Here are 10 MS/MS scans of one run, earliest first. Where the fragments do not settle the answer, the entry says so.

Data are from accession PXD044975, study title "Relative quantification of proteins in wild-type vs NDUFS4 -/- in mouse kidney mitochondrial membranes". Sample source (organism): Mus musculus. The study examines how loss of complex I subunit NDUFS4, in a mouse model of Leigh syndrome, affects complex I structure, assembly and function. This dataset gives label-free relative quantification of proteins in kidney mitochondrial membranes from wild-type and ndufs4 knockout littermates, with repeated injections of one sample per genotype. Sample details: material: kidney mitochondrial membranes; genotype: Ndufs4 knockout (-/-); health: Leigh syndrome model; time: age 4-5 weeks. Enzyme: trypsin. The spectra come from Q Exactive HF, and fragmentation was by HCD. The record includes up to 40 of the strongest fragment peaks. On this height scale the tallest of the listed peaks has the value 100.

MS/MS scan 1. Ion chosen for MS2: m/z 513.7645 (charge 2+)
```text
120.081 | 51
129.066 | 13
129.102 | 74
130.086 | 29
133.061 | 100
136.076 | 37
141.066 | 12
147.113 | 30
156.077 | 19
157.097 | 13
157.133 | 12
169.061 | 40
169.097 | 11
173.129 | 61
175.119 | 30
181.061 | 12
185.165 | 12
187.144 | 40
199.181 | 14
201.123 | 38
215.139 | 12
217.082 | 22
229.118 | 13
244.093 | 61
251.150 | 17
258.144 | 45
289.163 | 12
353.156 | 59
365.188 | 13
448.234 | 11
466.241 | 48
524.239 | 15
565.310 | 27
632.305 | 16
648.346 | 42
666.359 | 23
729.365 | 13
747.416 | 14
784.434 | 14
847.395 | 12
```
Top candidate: TNHLVTVEGG [0.99]
Mods: none
Elemental formula: C43H71N13O16
Theoretical neutral mass: 1025.5142 Da
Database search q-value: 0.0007
Protein: Pyruvate dehydrogenase E1 component subunit beta, mitochondrial (Pdhb, Q9D051)
Precursor neutral mass: 1025.514 Da
Peptide ends: one end was not made by the enzyme
Ion assignments: 133.061 y2, 244.093 y3-H2O, 353.156 b3, 466.241 b4, 648.346 b6-H2O, 565.310 b5, 666.359 b6, 747.416 b7-H2O, 448.234 b4-H2O

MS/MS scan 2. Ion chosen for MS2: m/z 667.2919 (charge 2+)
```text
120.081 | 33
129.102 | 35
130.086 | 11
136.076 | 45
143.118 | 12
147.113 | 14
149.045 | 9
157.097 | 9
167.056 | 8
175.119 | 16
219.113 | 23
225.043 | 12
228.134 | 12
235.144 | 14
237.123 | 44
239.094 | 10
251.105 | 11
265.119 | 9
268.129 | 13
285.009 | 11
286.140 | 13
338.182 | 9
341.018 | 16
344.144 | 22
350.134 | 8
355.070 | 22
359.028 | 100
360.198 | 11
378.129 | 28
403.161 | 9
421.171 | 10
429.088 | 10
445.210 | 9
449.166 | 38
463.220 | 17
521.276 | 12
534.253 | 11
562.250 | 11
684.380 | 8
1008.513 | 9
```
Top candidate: TYQENYEQMK [0.35]
Precursor neutral mass: 1332.569 Da
Ion assignments: 136.076 immonium Y, 237.123 a2, 129.102 y1-H2O, 147.113 y1, 130.086 y1-NH3, 265.119 b2

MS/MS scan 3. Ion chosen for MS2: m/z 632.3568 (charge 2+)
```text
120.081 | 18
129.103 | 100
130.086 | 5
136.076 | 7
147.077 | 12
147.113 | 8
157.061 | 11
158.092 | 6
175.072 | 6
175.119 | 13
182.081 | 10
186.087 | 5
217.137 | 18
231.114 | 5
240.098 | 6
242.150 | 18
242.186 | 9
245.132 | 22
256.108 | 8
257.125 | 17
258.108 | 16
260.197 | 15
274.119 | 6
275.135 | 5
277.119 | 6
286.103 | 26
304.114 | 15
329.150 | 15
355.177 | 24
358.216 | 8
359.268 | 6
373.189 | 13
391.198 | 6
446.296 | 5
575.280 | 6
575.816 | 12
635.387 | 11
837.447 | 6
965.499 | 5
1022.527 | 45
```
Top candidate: LKGGASDALLYR [0.99]
Mods: none
Elemental formula: C56H94N16O17
Theoretical neutral mass: 1262.6983 Da
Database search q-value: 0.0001
Protein: Cytochrome c oxidase subunit 7A2, mitochondrial (Cox7a2, P48771)
Precursor neutral mass: 1262.699 Da
Peptide ends: one end was not made by the enzyme
Ion assignments: 1022.527 y10, 175.119 y1, 575.816 y11²⁺, 635.387 y5, 242.186 b2, 136.076 immonium Y, 158.092 y1-NH3, 837.447 y7, 186.087 int(GGA), 965.499 y9

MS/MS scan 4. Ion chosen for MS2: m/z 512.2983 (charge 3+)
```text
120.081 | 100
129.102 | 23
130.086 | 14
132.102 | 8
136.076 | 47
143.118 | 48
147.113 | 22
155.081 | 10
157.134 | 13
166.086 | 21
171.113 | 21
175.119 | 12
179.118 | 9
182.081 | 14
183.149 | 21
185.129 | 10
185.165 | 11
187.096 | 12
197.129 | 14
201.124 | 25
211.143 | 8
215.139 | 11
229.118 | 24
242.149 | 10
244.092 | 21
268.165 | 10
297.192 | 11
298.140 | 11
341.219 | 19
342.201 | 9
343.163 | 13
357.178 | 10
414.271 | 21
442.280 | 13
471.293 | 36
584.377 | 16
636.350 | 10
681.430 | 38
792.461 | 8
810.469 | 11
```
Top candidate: GLVDQLVEPLGPGIK [0.99]
Mods: none
Elemental formula: C70H119N17O21
Theoretical neutral mass: 1533.8766 Da
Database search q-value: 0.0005
Protein: Trifunctional enzyme subunit alpha, mitochondrial (Hadha, Q8BMS1)
Precursor neutral mass: 1533.873 Da
Peptide ends: one end was not made by the enzyme
Ion assignments: 143.118 a2, 681.430 y7, 471.293 y5, 129.102 y1-H2O, 147.113 y1, 171.113 b2, 414.271 y4, 341.219 y7²⁺, 584.377 y6, 130.086 y1-NH3, 343.163 int(VDQ), 810.469 y8, 357.178 int(DQL), 268.165 int(PLG), 342.201 int(LVE), 792.461 y8-H2O

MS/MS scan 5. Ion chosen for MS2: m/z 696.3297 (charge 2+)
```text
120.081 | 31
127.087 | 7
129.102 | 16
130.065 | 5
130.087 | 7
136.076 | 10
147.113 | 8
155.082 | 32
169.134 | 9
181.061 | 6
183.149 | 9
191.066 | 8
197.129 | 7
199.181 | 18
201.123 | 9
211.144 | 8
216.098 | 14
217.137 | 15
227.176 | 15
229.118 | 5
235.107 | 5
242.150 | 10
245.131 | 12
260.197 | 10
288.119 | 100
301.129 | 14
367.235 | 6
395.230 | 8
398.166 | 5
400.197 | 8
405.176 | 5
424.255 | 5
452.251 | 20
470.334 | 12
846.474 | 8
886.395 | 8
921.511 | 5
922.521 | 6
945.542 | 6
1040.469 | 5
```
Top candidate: MLVDFEQLQPGD [0.45]
Precursor neutral mass: 1390.645 Da
Ion assignments: 288.119 y3, 120.081 immonium F, 217.137 a2, 245.131 b2, 191.066 y2, 405.176 int(FEQ), 398.166 y4-H2O

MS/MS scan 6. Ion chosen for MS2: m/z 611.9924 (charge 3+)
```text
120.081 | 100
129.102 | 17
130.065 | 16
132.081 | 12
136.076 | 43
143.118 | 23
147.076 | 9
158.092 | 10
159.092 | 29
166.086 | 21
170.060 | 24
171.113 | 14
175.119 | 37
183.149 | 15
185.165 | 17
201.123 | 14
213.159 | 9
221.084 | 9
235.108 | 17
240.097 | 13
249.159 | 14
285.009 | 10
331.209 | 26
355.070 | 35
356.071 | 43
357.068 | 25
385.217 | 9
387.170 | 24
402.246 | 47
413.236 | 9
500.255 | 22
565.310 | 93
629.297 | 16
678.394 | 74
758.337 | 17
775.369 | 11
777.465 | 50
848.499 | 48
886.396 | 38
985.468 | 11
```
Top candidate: not identified
Precursor neutral mass: 1832.955 Da

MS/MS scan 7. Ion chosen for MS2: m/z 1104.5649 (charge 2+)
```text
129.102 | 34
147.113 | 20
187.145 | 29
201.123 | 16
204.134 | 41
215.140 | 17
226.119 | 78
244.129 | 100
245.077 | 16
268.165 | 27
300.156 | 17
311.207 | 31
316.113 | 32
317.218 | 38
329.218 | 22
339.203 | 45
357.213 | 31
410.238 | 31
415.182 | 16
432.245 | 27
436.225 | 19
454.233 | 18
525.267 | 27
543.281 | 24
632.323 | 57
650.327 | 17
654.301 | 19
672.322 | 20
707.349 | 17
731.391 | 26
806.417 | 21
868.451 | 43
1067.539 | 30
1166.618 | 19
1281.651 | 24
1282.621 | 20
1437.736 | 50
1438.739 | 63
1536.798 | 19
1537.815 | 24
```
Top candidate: AATLADEVGVDVAQHVAEDLGK [0.99]
Mods: none
Elemental formula: C94H154N26O35
Theoretical neutral mass: 2207.1070 Da
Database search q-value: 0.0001
Protein: Trifunctional enzyme subunit alpha, mitochondrial (Hadha, Q8BMS1)
Precursor neutral mass: 2207.115 Da
Peptide ends: one end was not made by the enzyme
Ion assignments: 244.129 b3, 226.119 b3-H2O, 1438.739 y14 isotope, 632.323 y6, 1437.736 y14, 339.203 b4-H2O, 868.451 y8, 204.134 y2, 317.218 y3, 129.102 y1-H2O, 316.113 int(ADE), 410.238 b5-H2O, 357.213 b4, 1067.539 y10, 187.145 int(TL-CO), 432.245 y4, 525.267 b6-H2O, 731.391 y7, 1537.815 y15 isotope, 543.281 b6, 1281.651 y12, 329.218 a4, 147.113 y1, 672.322 b7, 654.301 b7-H2O, 1536.798 y15, 1166.618 y11, 300.156 int(LAD), 215.140 int(TL), 415.182 int(ADEV), 245.077 int(DE)

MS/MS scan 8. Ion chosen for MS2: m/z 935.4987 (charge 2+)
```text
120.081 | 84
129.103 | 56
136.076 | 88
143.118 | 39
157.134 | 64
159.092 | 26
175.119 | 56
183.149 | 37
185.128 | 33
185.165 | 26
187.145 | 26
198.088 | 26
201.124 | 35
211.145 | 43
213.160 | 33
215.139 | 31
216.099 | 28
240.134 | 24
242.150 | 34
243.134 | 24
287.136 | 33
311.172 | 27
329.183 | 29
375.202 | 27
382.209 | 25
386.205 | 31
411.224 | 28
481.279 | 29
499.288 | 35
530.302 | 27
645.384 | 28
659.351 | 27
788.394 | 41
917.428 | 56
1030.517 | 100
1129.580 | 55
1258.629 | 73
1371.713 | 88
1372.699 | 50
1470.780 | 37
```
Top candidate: AIGSAVLEVIEEENLQR [0.99]
Mods: none
Elemental formula: C80H136N22O29
Theoretical neutral mass: 1868.9844 Da
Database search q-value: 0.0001
Protein: Alanine--glyoxylate aminotransferase 2, mitochondrial (Agxt2, Q3UEG6)
Precursor neutral mass: 1868.983 Da
Peptide ends: one end was not made by the enzyme
Ion assignments: 1030.517 y8, 1371.713 y11, 1258.629 y10, 157.134 a2, 917.428 y7, 175.119 y1, 1129.580 y9, 788.394 y6, 1470.780 y12, 499.288 b6, 242.150 b3, 185.128 b2, 213.160 int(VL), 215.139 int(LE-CO), 481.279 b6-H2O, 329.183 b4, 216.099 int(GSA), 311.172 b4-H2O, 530.302 y4, 659.351 y5, 185.165 int(VL-CO), 198.088 int(GSA-H2O), 382.209 b5-H2O, 243.134 int(LE)

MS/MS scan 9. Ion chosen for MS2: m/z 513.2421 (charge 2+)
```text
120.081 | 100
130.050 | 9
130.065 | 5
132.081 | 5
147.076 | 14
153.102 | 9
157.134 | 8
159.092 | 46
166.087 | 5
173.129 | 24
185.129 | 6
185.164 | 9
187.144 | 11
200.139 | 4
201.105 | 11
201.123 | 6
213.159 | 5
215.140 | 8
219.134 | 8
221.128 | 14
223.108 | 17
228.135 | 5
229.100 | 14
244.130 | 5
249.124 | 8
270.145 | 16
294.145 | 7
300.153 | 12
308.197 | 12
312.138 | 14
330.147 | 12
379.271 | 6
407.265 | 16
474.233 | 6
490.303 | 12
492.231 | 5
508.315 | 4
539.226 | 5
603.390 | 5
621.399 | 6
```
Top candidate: SSLWPMTFG [0.50]
Precursor neutral mass: 1024.470 Da
Ion assignments: 120.081 immonium F, 159.092 immonium W, 173.129 int(SL-CO), 223.108 y2, 270.145 b3-H2O, 229.100 int(PM), 221.128 int(TF-CO), 147.076 a2, 312.138 int(PMT-H2O), 330.147 int(PMT), 201.105 int(PM-CO), 249.124 int(TF), 474.233 b4, 201.123 int(SL)

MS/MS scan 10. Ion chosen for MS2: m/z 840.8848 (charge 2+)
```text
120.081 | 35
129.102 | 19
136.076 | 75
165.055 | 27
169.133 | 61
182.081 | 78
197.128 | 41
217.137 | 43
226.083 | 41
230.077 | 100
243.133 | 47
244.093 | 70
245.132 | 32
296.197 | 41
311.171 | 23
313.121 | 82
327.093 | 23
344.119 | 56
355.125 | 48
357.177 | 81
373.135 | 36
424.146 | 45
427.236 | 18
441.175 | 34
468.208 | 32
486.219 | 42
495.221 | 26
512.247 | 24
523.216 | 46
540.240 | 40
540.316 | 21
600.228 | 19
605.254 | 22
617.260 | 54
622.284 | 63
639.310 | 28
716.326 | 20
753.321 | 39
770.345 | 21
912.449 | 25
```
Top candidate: DNNPVVMLENELMY [0.99]
Mods: none
Elemental formula: C72H113N17O25S2
Theoretical neutral mass: 1679.7535 Da
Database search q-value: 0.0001
Protein: Pyruvate dehydrogenase E1 component subunit beta, mitochondrial (Pdhb, Q9D051)
Precursor neutral mass: 1679.755 Da
Peptide ends: one end was not made by the enzyme
Ion assignments: 230.077 b2, 313.121 y2, 357.177 int(LEN), 182.081 y1, 136.076 immonium Y, 244.093 int(EN), 622.284 b6-NH3, 169.133 int(PV-CO), 344.119 b3, 355.125 int(ENE-H2O), 243.133 int(LE), 523.216 b5-NH3, 424.146 b4-NH3, 217.137 int(ML-CO), 486.219 int(LENE), 197.128 int(PV), 226.083 int(EN-H2O), 296.197 int(PVV), 540.240 b5, 753.321 b7-NH3, 373.135 int(ENE), 441.175 b4, 245.132 int(ML), 639.310 b6, 512.247 a5, 327.093 b3-NH3, 311.171 int(NPV), 770.345 b7, 427.236 int(PVVM)